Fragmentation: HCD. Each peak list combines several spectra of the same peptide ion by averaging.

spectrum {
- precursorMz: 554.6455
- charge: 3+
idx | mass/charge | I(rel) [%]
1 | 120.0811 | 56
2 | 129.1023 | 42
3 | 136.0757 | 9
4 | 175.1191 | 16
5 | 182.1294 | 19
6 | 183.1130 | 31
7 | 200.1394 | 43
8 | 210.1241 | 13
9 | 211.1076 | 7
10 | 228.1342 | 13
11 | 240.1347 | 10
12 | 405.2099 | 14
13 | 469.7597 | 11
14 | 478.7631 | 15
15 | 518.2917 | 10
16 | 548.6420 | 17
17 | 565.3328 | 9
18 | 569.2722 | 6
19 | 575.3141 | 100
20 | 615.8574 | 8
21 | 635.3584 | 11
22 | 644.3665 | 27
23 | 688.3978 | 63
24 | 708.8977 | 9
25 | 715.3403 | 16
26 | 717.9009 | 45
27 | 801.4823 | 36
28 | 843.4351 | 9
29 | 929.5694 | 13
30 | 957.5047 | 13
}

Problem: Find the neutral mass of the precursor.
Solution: (m/z − 1.00728) × 3 = 1660.915 Da.

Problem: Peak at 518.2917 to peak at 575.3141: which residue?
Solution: Gap 57.0224: glycine (G), residue mass 57.0215.

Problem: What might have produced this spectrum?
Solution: QVFGTAEKLIGLTER
Estimated confidence: 99%

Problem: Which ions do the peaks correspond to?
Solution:
- y1, 175.12
- y3, 405.21
- y4, 518.29
- y5, 575.31
- y6, 688.40
- y7, 801.48
- y8, 929.57
- y10++, 565.33
- y11++, 615.86
- y12++, 644.37
- y13++, 717.90
- b2, 228.13
- y12-H2O++, 635.36
- y13-H2O++, 708.90
- b2-H2O, 210.12
- b2-NH3, 211.11
- b7-H2O, 715.34
- b8-H2O, 843.44
- b9-NH3, 957.50
- b9-H2O++, 478.76
- a2, 200.14
- precursor-H2O+++, 548.64
- F immonium, 120.08